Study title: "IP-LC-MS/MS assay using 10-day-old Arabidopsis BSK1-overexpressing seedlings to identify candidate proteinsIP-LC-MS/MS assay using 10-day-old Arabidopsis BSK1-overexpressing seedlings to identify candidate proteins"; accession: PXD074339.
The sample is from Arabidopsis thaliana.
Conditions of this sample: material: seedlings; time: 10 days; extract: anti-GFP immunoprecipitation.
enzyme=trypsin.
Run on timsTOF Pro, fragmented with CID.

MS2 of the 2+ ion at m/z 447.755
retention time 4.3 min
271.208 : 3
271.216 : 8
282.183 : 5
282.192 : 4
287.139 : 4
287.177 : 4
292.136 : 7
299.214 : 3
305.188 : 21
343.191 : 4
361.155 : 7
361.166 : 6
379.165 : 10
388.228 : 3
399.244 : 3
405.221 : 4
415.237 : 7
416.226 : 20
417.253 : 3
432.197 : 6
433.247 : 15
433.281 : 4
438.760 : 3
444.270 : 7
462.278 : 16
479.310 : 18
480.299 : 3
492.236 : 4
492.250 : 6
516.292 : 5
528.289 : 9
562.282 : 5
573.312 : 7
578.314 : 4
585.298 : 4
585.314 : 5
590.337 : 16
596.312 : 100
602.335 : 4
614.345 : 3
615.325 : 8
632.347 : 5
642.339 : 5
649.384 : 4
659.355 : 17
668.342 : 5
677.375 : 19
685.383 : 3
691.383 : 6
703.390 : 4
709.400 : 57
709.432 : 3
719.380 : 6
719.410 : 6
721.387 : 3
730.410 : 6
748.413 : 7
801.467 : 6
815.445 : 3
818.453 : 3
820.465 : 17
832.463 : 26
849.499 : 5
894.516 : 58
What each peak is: 305.188 is y3, 433.247 is y4, 596.312 is y5, 709.400 is y6, 299.214 is b2, 462.278 is b3, 590.337 is b4, 677.375 is b5, 748.413 is b6, 287.177 is y3-H2O, 415.237 is y4-H2O, 416.226 is y4-NH3, 691.383 is y6-H2O, 282.183 is b2-NH3, 444.270 is b3-H2O, 573.312 is b4-NH3, 659.355 is b5-H2O, 271.216 is a2, 438.760 is parent-H2O^2, 894.516 is parent, 287.139 is int QSA, 292.136 is int YQ, 361.155 is int YQS-H2O, 379.165 is int YQS, 405.221 is int IYQ, 492.250 is int IYQS
Putative peptide: (cam)-KIYQSAK
Assignment confidence: 0.55
Could also be: K(cam)IYQSAK (0.30)
These differ only in where the modification sits.